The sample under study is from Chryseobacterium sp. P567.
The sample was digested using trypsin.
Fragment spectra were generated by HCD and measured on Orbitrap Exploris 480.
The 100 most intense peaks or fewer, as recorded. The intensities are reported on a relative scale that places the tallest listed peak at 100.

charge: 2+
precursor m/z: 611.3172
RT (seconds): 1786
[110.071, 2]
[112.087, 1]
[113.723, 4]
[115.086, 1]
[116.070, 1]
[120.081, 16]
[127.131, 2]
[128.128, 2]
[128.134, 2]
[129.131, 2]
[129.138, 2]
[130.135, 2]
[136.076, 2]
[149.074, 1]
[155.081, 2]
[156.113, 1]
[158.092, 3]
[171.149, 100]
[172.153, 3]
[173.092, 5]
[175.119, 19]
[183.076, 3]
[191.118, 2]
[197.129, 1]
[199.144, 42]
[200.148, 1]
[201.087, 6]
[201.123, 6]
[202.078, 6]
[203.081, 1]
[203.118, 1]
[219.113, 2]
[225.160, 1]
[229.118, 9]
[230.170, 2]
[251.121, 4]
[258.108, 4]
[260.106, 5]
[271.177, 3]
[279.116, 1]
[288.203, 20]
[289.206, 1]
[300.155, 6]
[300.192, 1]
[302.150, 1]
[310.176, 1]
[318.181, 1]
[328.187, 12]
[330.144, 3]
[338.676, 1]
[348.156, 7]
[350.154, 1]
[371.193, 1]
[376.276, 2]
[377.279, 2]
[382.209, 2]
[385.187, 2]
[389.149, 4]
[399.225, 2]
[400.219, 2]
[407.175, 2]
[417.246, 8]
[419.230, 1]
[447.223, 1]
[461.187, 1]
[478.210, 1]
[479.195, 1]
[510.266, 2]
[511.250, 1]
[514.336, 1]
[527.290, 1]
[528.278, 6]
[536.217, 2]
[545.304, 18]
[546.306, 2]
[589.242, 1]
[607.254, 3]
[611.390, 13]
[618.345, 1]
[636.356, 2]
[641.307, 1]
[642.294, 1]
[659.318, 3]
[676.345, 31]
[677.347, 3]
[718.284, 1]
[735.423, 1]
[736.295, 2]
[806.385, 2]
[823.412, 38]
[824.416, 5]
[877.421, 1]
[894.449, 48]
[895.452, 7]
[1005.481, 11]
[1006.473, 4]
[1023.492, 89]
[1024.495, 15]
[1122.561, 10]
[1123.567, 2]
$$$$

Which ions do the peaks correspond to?
112.087 -> imm(R-NH3) | 120.081 -> imm(F) | 127.131 -> tag reporter | 128.128 -> tag reporter | 128.134 -> tag reporter | 129.131 -> tag reporter | 129.138 -> tag reporter | 130.135 -> tag reporter | 158.092 -> y1-NH3 | 171.149 -> a2 | 172.153 -> a2+i | 173.092 -> int(EA-CO) | 175.119 -> y1 | 183.076 -> int(EA-H2O) | 191.118 -> int(AF-CO) | 199.144 -> b2 | 200.148 -> b2+i | 201.087 -> int(EA) | 201.123 -> int(VE-CO) | 219.113 -> int(AF) | 229.118 -> int(VE) | 251.121 -> int(FM-CO) | 258.108 -> int(QE) | 260.106 -> int(MQ) | 271.177 -> y2-NH3 | 279.116 -> int(FM) | 288.203 -> y2 | 289.206 -> y2+i | 300.155 -> int(VEA) | 300.192 -> a3 | 310.176 -> b3-H2O | 328.187 -> b3 | 330.144 -> int(EAF-H2O) | 338.676 -> y5²⁺ | 348.156 -> int(EAF) | 350.154 -> int(AFM) | 371.193 -> int(QEI) | 389.149 -> int(MQE) | 399.225 -> b4 | 400.219 -> y3-NH3 | 407.175 -> int(FMQ) | 417.246 -> y3 | 447.223 -> int(VEAF) | 478.210 -> int(AFMQ) | 479.195 -> int(EAFM) | 527.290 -> y4-H2O | 528.278 -> b5-H2O | 536.217 -> int(FMQE) | 545.304 -> y4 | 546.306 -> y4+i | 659.318 -> b6-H2O | 676.345 -> y5 | 677.347 -> y5+i | 806.385 -> y6-NH3 | 823.412 -> y6 | 824.416 -> y6+i | 877.421 -> y7-NH3 | 894.449 -> y7 | 895.452 -> y7+i | 1005.481 -> y8-H2O | 1006.473 -> y8-NH3 | 1023.492 -> y8 | 1024.495 -> y8+i | 1122.561 -> y9 | 1123.567 -> y9+i

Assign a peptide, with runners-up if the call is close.
VVEAFMQEIR, probability 99%